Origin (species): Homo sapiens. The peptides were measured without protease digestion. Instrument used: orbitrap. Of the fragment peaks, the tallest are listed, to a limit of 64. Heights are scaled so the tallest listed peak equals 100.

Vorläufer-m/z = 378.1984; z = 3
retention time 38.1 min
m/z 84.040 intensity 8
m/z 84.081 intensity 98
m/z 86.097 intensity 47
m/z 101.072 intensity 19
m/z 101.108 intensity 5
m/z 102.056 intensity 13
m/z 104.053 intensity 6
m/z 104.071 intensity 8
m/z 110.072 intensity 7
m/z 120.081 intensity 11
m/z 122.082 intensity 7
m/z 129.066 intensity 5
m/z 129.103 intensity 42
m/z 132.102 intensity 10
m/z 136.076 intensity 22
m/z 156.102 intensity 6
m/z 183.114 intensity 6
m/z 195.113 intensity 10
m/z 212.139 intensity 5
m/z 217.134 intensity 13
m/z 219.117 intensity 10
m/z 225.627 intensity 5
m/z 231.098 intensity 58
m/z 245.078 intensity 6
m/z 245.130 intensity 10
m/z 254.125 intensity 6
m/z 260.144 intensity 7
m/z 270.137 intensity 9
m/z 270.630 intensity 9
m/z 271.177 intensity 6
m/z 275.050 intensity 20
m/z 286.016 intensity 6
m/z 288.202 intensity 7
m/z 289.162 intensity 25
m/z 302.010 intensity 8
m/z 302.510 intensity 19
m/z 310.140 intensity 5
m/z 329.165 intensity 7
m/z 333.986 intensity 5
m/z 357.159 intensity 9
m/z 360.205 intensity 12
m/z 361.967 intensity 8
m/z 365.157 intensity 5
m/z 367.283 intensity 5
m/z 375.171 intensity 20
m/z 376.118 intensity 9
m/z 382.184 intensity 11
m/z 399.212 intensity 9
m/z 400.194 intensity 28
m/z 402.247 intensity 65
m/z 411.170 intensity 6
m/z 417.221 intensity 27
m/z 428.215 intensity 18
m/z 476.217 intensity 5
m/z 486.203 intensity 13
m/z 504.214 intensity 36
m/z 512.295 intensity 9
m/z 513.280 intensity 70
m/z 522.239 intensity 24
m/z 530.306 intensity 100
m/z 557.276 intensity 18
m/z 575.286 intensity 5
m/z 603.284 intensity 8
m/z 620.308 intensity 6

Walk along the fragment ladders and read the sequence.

The precursor m/z of 378.1984 at charge 3+ translates to a neutral mass of 1131.573 Da.

Starting from water plus a proton (19.018), the y series reads from the C-terminus:
y1 132.102: +113.084 = L/I
y2 288.202: +156.100 = R
y3 402.247: +114.045 = N
y4 530.306: +128.059 = Q
The last y ion falls 602.27 short of MH+, which corresponds to an unread stretch

The b series is read from the N-terminus and starts from a proton (1.007):
b2 260.144: +259.137 = a gap consistent with K + M
b3 375.171: +115.027 = D
b4 504.214: +129.043 = E
b5 603.284: +99.070 = V

The steps fix [259.137 Da]DEVQNRL, where a mass stands for residues that they leave open. Each L may be isoleucine.

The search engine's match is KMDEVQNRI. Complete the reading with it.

The gap of 259.137 is KM, calculated 259.135.
The peptide's calculated mass is 1131.571 Da.

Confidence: very high
Peak labels:
- y1, 132.102
- y2, 288.202
- y3, 402.247
- y4, 530.306
- b2, 260.144
- b3, 375.171
- b4, 504.214
- b5, 603.284
- y2-NH3, 271.177
- y4-H2O, 512.295
- y4-NH3, 513.280
- b3-H2O, 357.159
- b4-H2O, 486.203
- a1, 101.108
- a4, 476.217
- a5, 575.286
- int. MDE, 376.118
- int. QNR, 399.212
- imm. K-NH3, 84.081
- imm. L/I, 86.097
- imm. Q, 101.072
- imm. E, 102.056
- imm. M, 104.053